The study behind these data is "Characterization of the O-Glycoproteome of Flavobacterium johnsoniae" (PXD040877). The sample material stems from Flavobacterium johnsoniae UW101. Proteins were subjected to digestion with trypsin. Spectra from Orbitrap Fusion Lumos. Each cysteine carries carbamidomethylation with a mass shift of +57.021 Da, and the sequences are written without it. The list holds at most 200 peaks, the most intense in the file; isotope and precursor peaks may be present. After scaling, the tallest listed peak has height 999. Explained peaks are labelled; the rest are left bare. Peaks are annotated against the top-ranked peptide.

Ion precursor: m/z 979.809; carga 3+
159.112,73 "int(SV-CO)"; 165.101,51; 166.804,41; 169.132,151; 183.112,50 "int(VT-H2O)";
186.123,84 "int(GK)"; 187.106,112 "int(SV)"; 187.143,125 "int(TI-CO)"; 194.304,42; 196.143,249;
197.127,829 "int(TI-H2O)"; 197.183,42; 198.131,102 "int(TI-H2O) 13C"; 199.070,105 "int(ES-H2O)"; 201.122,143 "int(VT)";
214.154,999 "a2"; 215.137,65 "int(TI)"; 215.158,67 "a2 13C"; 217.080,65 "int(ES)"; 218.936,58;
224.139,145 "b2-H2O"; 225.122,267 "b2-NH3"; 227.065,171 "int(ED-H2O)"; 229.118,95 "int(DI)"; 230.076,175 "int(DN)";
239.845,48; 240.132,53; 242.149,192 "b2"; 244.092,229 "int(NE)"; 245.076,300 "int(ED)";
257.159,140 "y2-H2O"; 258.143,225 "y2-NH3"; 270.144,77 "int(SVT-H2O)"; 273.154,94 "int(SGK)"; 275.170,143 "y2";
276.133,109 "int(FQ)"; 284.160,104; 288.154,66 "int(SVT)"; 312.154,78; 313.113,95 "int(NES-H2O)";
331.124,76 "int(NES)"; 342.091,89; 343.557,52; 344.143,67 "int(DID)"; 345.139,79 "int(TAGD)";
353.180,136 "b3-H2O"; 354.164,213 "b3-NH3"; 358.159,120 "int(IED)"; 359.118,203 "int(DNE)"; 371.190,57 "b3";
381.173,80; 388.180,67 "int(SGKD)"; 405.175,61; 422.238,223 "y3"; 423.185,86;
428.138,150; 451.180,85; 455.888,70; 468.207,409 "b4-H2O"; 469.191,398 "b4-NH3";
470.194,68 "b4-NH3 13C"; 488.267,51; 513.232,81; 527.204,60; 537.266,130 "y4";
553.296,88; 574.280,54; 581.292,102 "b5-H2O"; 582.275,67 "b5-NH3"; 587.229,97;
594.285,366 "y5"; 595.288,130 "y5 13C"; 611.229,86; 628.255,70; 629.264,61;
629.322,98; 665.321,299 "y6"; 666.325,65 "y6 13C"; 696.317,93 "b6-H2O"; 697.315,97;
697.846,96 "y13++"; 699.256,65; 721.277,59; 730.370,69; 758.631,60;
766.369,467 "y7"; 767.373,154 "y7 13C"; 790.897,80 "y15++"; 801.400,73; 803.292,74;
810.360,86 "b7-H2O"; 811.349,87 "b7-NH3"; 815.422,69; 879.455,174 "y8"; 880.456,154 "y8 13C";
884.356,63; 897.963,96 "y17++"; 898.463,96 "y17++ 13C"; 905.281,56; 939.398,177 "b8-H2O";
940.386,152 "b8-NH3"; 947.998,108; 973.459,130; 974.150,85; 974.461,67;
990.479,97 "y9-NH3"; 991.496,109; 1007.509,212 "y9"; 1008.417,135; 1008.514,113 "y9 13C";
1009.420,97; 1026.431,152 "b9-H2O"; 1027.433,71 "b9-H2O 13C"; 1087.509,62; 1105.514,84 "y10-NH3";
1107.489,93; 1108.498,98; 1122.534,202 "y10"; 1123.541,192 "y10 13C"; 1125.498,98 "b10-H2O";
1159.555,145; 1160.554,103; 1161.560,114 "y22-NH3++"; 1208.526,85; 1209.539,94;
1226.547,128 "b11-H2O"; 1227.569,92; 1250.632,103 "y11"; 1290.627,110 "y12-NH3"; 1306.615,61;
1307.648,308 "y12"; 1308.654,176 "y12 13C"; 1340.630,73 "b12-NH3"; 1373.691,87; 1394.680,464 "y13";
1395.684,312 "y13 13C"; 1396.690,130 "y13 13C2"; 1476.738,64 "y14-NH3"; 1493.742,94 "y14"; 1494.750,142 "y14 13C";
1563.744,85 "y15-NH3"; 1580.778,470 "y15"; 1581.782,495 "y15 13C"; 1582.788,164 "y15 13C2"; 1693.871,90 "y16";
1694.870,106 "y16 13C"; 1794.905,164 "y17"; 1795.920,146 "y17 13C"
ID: QIEDIDNESVTISVSGKDQLTAGDFQK (99%)
PTMs: none | Molecular formula: C124H201N33O49 | Calculated monoisotopic mass: 2936.4251 Da | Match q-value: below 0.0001 | Protein: DNA-directed RNA polymerase subunit alpha (rpoA, A5FN15) | Protein's organism: Flavobacterium johnsoniae | Precursor neutral mass: 2936.405 Da | Stretches of unproven order: Q1-I2, D4-V10, Q26-K27